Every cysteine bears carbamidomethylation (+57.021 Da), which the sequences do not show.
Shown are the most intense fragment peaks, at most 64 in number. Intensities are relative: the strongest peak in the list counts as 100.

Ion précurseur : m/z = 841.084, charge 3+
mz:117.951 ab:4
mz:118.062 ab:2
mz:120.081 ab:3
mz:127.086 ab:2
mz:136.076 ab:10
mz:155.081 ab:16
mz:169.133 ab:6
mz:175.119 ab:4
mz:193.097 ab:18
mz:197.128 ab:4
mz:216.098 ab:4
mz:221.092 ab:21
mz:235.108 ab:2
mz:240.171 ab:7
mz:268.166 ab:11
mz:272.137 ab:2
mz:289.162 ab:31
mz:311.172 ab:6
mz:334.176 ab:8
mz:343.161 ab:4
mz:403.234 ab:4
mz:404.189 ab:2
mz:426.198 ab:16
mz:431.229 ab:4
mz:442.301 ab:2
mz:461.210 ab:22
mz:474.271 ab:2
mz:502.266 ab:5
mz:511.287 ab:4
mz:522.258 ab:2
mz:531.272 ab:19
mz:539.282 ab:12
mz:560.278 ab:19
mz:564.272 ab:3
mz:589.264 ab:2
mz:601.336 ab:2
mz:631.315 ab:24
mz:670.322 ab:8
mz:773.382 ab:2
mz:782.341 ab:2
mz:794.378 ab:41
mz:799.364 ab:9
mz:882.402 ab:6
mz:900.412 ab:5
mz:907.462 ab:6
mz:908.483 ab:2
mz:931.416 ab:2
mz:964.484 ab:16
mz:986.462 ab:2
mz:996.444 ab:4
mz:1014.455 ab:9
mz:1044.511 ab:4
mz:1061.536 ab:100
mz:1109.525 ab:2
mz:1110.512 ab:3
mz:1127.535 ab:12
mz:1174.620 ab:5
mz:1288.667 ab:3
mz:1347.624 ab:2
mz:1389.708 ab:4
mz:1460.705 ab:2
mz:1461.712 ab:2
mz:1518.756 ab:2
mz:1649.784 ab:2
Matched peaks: 175.119 = y1 | 289.162 = y2 | 404.189 = y3 | 461.210 = y4 | 560.278 = y5 | 631.315 = y6 | 794.378 = y7 | 907.462 = y8 | 964.484 = y9 | 1061.536 = y10 | 531.272 = y10²⁺ | 1174.620 = y11 | 1288.667 = y12 | 1389.708 = y13 | 1518.756 = y14 | 1649.784 = y15 | 221.092 = b2 | 334.176 = b3 | 431.229 = b4 | 1347.624 = b12 | 1460.705 = b13 | 272.137 = y2-NH3 | 1044.511 = y10-NH3 | 986.462 = b9-NH3 | 193.097 = a2 | 403.234 = a4 | 127.086 = int(PG-CO) | 155.081 = int(PG) | 169.133 = int(PV-CO) | 197.128 = int(PV) | 216.098 = int(TN) | 235.108 = int(YA) | 268.166 = int(LPG) | 311.172 = int(PVN) | 343.161 = int(NDL) | 426.198 = int(PVND) | 502.266 = int(PGIYA) | 539.282 = int(PVNDL) | 601.336 = int(PGIYAV) | 670.322 = int(PVNDLM) | 136.076 = imm(Y) | 1461.712 = b13 isotope
Proposed peptide: GYIPVNDLMETNLPGIYAVGDNR - confident, 99%
PTMs: none; Molecular formula: C111H173N29O36S; Intensity explained: 84%; Order not fixed by the main ion series: G1-Y2, V5-L8

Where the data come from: The proteins underwent trypsin digestion. MS/MS on Orbitrap Exploris 480, fragmentation by HCD.